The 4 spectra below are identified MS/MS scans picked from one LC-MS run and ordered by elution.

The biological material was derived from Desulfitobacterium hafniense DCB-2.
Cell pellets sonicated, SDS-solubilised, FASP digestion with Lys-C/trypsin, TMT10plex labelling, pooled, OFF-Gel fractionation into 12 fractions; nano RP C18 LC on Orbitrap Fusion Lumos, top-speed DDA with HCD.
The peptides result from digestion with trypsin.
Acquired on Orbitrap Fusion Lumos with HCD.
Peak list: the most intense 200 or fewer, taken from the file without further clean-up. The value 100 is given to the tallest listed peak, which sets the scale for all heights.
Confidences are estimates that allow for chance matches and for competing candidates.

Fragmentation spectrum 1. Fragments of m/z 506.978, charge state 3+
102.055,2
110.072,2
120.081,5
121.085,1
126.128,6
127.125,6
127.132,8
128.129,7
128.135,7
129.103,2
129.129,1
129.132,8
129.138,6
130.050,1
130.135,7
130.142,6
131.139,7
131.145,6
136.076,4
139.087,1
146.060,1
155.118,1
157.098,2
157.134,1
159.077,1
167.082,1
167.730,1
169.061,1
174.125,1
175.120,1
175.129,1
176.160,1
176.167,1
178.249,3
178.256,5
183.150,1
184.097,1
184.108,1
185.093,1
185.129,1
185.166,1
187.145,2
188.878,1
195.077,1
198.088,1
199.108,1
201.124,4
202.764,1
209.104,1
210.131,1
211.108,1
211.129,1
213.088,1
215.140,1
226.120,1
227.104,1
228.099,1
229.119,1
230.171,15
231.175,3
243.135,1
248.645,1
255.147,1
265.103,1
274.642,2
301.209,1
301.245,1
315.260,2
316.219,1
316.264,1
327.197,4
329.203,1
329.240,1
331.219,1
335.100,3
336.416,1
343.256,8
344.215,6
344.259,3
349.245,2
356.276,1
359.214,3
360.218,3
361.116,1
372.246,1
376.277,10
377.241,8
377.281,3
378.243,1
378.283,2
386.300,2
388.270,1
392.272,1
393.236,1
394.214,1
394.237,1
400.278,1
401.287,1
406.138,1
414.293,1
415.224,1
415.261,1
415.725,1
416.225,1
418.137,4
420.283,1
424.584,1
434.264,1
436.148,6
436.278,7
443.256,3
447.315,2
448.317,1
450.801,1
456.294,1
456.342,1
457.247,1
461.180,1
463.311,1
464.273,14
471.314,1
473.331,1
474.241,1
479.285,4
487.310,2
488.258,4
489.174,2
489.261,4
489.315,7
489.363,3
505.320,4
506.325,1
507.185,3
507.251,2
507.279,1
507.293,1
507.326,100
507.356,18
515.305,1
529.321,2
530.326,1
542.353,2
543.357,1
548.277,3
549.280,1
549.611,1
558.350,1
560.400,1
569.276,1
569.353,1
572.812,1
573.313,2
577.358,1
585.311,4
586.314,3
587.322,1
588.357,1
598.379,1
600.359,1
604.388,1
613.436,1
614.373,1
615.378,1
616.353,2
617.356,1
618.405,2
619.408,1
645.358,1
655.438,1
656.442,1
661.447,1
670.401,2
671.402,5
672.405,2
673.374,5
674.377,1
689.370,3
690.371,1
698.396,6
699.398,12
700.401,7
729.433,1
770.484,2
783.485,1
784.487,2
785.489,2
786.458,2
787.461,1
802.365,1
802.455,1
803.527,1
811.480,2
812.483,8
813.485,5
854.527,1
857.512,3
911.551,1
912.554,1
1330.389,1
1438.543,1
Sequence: [TMT6plex]-LADSLETALK[TMT6plex]
Certainty: 90%
Annotation:
mz,ion
102.06,Imm-E
126.13,tag reporter
127.13,tag reporter
127.13,tag reporter
128.13,tag reporter
128.14,tag reporter
129.13,tag reporter
129.13,tag reporter
129.14,tag reporter
130.14,tag reporter
130.14,tag reporter
131.14,tag reporter
131.15,tag reporter
230.17,tag ion
231.18,tag ion 13C
315.26,a1
316.26,a1 13C
343.26,b1
344.26,b1 13C
376.28,y1
377.28,y1 13C
386.30,a2
414.29,b2
489.36,y2
529.32,b3
530.33,b3 13C
560.40,y3
588.36,a4
616.35,b4
617.36,b4 13C
661.45,y4
729.43,b5

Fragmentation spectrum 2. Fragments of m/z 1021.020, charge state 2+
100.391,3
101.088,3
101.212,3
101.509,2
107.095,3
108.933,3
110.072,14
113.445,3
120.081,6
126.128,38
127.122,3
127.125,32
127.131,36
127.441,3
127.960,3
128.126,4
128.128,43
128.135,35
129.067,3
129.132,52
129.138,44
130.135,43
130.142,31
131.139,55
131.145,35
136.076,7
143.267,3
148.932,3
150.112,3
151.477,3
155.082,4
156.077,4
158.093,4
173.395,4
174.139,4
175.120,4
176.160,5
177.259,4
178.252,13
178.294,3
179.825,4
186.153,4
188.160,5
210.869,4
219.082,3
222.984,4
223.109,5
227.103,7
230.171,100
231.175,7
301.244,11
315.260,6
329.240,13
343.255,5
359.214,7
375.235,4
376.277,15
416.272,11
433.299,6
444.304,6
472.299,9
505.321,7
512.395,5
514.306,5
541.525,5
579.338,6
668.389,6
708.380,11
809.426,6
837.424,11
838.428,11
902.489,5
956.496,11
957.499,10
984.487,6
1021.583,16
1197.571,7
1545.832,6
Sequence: [TMT6plex]-VSYEEFM[Oxidation]EIYEK[TMT6plex]
Certainty: 99%
Annotation:
mz,ion
120.08,Imm-F
126.13,tag reporter
127.12,tag reporter
127.13,tag reporter
127.13,tag reporter
128.13,tag reporter
128.13,tag reporter
128.14,tag reporter
129.13,tag reporter
129.14,tag reporter
130.14,tag reporter
130.14,tag reporter
131.14,tag reporter
131.15,tag reporter
136.08,Imm-Y
230.17,tag ion
231.18,tag ion 13C
301.24,a1
329.24,b1
376.28,y1
416.27,b2
505.32,y2
579.34,b3
668.39,y3
708.38,b4
809.43,a5
837.42,b5
838.43,b5 13C
956.50,a6
957.50,a6 13C
984.49,b6

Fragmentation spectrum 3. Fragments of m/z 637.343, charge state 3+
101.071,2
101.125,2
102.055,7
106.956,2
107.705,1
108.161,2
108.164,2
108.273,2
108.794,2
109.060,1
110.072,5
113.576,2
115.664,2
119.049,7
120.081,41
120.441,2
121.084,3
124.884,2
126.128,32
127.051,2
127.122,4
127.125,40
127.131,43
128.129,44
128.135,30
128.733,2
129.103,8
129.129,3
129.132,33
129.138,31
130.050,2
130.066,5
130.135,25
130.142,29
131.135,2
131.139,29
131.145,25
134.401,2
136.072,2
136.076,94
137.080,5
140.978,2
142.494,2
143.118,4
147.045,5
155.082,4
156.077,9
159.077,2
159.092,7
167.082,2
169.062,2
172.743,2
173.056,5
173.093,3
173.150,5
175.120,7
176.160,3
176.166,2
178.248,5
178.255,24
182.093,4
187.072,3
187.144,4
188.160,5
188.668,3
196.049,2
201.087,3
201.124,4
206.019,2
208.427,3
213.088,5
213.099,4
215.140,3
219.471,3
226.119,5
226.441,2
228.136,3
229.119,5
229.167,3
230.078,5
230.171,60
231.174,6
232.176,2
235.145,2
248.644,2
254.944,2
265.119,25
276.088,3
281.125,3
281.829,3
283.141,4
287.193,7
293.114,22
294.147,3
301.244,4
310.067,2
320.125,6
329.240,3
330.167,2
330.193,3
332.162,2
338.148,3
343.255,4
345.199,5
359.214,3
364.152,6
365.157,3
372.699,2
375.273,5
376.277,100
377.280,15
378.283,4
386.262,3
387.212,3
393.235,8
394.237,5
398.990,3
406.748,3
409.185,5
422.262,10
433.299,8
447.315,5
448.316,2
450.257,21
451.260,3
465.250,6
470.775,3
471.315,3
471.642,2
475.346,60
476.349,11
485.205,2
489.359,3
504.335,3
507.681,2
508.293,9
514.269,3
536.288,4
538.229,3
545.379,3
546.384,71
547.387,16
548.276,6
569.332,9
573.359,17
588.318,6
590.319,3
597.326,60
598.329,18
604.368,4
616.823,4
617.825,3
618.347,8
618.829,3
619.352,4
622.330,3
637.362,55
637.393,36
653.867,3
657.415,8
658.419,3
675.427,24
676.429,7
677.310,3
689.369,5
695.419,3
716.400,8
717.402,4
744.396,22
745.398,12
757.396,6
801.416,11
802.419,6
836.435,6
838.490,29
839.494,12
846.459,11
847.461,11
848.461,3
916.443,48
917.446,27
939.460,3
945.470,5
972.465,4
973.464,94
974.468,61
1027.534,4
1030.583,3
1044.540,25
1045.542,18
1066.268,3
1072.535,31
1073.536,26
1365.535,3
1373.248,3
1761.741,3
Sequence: [TMT6plex]-GYFFGDGVYEAVK[TMT6plex]
Certainty: 99%
Annotation:
mz,ion
102.06,Imm-E
120.08,Imm-F
121.08,Imm-F 13C
126.13,tag reporter
127.12,tag reporter
127.13,tag reporter
127.13,tag reporter
128.13,tag reporter
128.14,tag reporter
129.13,tag reporter
129.13,tag reporter
129.14,tag reporter
130.14,tag reporter
130.14,tag reporter
131.14,tag reporter
131.14,tag reporter
131.15,tag reporter
136.08,Imm-Y
137.08,Imm-Y 13C
173.06,internal GD
173.09,internal EA-CO
201.09,internal EA
230.08,internal GDG
230.17,tag ion
231.17,tag ion 13C
232.18,tag ion 13C2
265.12,internal YE-CO
287.19,b1
293.11,internal YE
320.13,internal FGD
364.15,internal YEA
365.16,internal YEA 13C
376.28,y1
377.28,y1 13C
378.28,y1 13C2
422.26,a2
450.26,b2
451.26,b2 13C
475.35,y2
476.35,y2 13C
546.38,y3
547.39,y3 13C
569.33,a3
597.33,b3
598.33,b3 13C
657.42,y4-H2O
658.42,y4-H2O 13C
675.43,y4
676.43,y4 13C
716.40,a4
717.40,a4 13C
744.40,b4
745.40,b4 13C
801.42,b5
802.42,b5 13C
838.49,y5
839.49,y5 13C
916.44,b6
917.45,b6 13C
945.47,a7
973.46,b7
974.47,b7 13C
1044.54,a8
1045.54,a8 13C
1072.54,b8
1073.54,b8 13C

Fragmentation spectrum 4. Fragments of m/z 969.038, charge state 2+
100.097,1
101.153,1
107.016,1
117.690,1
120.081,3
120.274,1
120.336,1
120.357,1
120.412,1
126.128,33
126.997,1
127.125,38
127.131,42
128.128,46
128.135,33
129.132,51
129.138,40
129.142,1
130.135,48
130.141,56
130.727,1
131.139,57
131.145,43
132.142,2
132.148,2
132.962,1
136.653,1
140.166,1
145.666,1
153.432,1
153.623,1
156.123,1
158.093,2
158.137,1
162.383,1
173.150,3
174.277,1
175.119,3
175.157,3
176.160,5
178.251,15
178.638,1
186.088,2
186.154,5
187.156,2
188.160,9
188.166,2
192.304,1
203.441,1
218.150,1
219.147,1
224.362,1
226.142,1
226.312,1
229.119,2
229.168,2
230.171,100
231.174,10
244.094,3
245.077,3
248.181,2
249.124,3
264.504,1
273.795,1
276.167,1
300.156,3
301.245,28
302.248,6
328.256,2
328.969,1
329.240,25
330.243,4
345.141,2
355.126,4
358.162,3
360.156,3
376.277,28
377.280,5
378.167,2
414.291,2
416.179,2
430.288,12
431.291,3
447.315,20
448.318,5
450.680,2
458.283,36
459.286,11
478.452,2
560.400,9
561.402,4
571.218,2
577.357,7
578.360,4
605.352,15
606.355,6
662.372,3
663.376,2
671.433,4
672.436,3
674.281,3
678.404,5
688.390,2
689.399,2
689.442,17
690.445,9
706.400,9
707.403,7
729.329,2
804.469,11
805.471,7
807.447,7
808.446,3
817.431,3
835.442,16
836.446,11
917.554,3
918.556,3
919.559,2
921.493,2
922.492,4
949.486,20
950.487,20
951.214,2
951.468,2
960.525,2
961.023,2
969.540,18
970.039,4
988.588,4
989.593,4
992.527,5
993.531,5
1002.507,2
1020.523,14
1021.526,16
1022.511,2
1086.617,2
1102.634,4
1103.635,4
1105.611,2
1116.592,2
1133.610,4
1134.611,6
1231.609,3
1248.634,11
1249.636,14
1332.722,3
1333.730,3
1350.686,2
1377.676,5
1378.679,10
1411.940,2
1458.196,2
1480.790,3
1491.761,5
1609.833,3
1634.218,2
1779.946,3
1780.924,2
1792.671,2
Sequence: [TMT6plex]-VEFTENAIDELAK[TMT6plex]
Certainty: 99%
Annotation:
mz,ion
120.08,Imm-F
126.13,tag reporter
127.13,tag reporter
127.13,tag reporter
128.13,tag reporter
128.14,tag reporter
129.13,tag reporter
129.14,tag reporter
129.14,tag reporter
130.14,tag reporter
130.14,tag reporter
131.14,tag reporter
131.15,tag reporter
132.14,tag reporter 13C
132.15,tag reporter 13C
158.09,internal NA-CO
186.09,internal NA
229.12,internal ID
230.17,tag ion
231.17,tag ion 13C
244.09,internal EN
245.08,internal DE
249.12,internal FT
300.16,internal AID
301.25,a1
302.25,a1 13C
329.24,b1
330.24,b1 13C
345.14,internal TEN
358.16,internal IDE
360.16,internal EFT-H2O
376.28,y1
377.28,y1 13C
378.17,internal EFT
416.18,internal TENA
430.29,a2
431.29,a2 13C
447.32,y2
448.32,y2 13C
458.28,b2
459.29,b2 13C
560.40,y3
561.40,y3 13C
577.36,a3
578.36,a3 13C
605.35,b3
606.36,b3 13C
671.43,y4-H2O
672.44,y4-H2O 13C
678.40,a4
688.39,b4-H2O
689.44,y4
690.45,y4 13C
706.40,b4
707.40,b4 13C
804.47,y5
805.47,y5 13C
807.45,a5
808.45,a5 13C
817.43,b5-H2O
835.44,b5
836.45,b5 13C
917.55,y6
918.56,y6 13C
919.56,y6 13C2
921.49,a6
949.49,b6
950.49,b6 13C
960.53,parent-NH3(2+)
961.02,parent-NH3(2+) 13C
988.59,y7
989.59,y7 13C
992.53,a7
993.53,a7 13C
1002.51,b7-H2O
1020.52,b7
1021.53,b7 13C
1102.63,y8
1103.64,y8 13C
1105.61,a8
1133.61,b8
1231.61,b9-NH3
1248.63,b9
1249.64,b9 13C
1332.72,y10
1333.73,y10 13C
1377.68,b10